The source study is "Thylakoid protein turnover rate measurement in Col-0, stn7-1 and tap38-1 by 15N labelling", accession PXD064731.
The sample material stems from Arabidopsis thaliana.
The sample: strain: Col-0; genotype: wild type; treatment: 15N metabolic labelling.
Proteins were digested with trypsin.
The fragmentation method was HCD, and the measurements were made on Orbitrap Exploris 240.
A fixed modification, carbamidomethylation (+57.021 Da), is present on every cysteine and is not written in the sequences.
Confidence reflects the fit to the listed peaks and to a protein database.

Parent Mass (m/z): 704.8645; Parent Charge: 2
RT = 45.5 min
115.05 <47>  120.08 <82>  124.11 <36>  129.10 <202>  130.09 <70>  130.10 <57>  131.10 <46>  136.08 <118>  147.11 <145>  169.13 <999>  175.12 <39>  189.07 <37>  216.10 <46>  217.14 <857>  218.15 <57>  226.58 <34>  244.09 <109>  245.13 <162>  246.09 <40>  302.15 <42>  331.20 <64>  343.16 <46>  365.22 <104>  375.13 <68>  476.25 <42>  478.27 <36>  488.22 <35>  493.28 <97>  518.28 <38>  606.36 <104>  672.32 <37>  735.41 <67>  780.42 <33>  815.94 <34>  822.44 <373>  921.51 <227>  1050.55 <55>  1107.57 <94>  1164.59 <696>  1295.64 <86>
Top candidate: LMGGEVSELQFAK (0.99)
Modified residues: none
Formula: C62H101N15O20S
Calculated monoisotopic mass: 1407.7068 Da
Precursor mass error: +5.4 ppm
Intensity explained: 71%
Bonds covered: 12 of 12
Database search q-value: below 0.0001
Precursor neutral mass: 1407.714 Da
Order not fixed by the main ion series: none
Fragment matches: 115.05: int(GG), 120.08: immonium F, 129.10: y1-18, 130.09: y1-17, 147.11: y1, 189.07: int(MG), 217.14: a2, 218.15: y2, 244.09: int(GGE), 245.13: b2, 246.09: int(MGG), 302.15: b3, 343.16: int(GGEV), 365.22: y3, 375.13: int(MGGE), 476.25: y4-17, 488.22: b5, 493.28: y4, 606.36: y5, 735.41: y6, 822.44: y7, 921.51: y8, 1050.55: y9, 1107.57: y10, 1164.59: y11, 1295.64: y12